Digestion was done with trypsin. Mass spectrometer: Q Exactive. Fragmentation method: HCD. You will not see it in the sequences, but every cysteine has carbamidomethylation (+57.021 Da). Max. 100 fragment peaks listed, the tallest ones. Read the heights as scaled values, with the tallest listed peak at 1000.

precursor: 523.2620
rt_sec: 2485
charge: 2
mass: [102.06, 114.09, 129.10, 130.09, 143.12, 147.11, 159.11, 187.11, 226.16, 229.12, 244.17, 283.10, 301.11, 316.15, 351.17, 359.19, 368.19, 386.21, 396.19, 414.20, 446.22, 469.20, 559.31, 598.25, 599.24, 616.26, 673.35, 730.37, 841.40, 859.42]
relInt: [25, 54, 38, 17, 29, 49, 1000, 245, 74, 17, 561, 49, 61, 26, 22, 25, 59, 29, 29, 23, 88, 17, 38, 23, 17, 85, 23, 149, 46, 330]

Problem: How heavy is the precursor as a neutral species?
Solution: The expression (m/z − 1.00728) × 2 evaluates to 1044.509 Da.

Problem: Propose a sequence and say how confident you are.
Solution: SVEGNISDPK [99%]

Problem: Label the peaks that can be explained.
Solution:
102.06,imm E
129.10,y1-H2O+
130.09,y1-NH3+
147.11,y1+
159.11,a2+
187.11,b2+
226.16,y2-H2O+
229.12,internal VE
244.17,y2+
283.10,internal EGN-H2O
301.11,internal EGN
316.15,b3+
359.19,y3+
414.20,internal EGNI
446.22,y4+
469.20,b5-H2O+
559.31,y5+
673.35,y6+
730.37,y7+
841.40,y8-H2O+
859.42,y8+